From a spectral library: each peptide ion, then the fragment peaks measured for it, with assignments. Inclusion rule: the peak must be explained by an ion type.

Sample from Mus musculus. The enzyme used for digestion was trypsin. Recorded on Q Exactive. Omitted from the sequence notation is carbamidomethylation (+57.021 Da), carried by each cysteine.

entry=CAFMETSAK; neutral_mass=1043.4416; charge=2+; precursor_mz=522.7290
M/Z	intensity	ion
204.080	999	a2
129.102	607	y1-H2O
147.113	586	y1
120.081	529	imm. F
133.043	424	a1
232.075	342	b2
130.086	281	y1-NH3
305.183	204	y3
813.379	194	y7
379.144	186	b3
406.229	165	y4
666.315	160	y6
535.274	150	y5
218.150	138	y2
251.121	134	int. FM-CO
279.117	104	int. FM
104.053	102	imm. M
261.090	90	int. ME
102.055	87	imm. E
201.123	77	y2-NH3
517.259	59	y5-H2O
884.415	54	y8
219.113	35	int. AF
191.118	28	int. AF-CO
362.139	25	int. MET
214.064	23	b2-H2O
408.159	21	int. FME
388.220	20	y4-H2O
200.139	19	y2-H2O
509.205	19	int. FMET
Probability correct: 0.99